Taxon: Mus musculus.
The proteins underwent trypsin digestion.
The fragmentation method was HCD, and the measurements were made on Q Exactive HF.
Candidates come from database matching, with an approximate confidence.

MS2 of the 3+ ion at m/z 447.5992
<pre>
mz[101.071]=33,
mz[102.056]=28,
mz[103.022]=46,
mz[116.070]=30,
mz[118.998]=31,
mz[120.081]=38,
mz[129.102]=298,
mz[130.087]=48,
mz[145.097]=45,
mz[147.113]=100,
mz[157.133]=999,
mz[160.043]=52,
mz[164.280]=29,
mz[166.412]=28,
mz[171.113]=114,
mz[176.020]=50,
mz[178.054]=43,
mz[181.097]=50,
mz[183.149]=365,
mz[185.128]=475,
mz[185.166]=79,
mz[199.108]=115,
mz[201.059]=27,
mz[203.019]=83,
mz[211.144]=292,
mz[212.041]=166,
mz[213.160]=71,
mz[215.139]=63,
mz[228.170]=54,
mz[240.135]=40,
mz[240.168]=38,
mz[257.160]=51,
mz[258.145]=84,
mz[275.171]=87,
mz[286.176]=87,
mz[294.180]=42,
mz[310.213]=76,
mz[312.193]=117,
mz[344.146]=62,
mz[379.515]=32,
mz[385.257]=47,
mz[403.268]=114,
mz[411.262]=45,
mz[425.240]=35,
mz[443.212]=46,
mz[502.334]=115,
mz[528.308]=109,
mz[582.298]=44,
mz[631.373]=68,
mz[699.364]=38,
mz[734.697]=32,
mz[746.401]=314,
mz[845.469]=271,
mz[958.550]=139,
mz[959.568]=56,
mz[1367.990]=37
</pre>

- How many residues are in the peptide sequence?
  12 amino acid residues.

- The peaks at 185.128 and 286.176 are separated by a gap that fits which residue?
  Peak-to-peak difference 101.048; matches threonine (T), residue mass 101.048.

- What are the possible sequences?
  ALTPLVDEVKQK
Assignment confidence: almost certain, 99%

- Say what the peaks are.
    101.07 imm. Q
  102.06 imm. E
  129.10 y1-H2O
  130.09 y1-NH3
  147.11 y1
  157.13 a2
  171.11 internal TP-CO
  181.10 internal TP-H2O
  183.15 internal PL-CO
  185.13 b2
  185.17 internal LV-CO
  199.11 internal TP
  211.14 internal PL
  213.16 internal LV
  215.14 internal LT
  228.17 internal VK
  257.16 y2-H2O
  258.15 y2-NH3
  275.17 y2
  286.18 b3
  294.18 internal LTP-H2O
  310.21 internal PLV
  312.19 internal LTP
  344.15 internal VDE
  385.26 y3-H2O
  403.27 y3
  411.26 internal TPLV
  425.24 internal PLVD
  443.21 internal VDEV
  502.33 y4
  528.31 y9²⁺
  631.37 y5
  746.40 y6
  845.47 y7
  958.55 y8

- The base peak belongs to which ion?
  It is a2 at m/z 157.133: the first 2 residues (AL), charge 1+, minus CO.

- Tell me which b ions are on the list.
  b2 and b3.

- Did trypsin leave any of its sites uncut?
  1 missed: after K10.

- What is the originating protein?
  Testis-specific serine kinase substrate (Tsks, O54887), residues 464 to 475.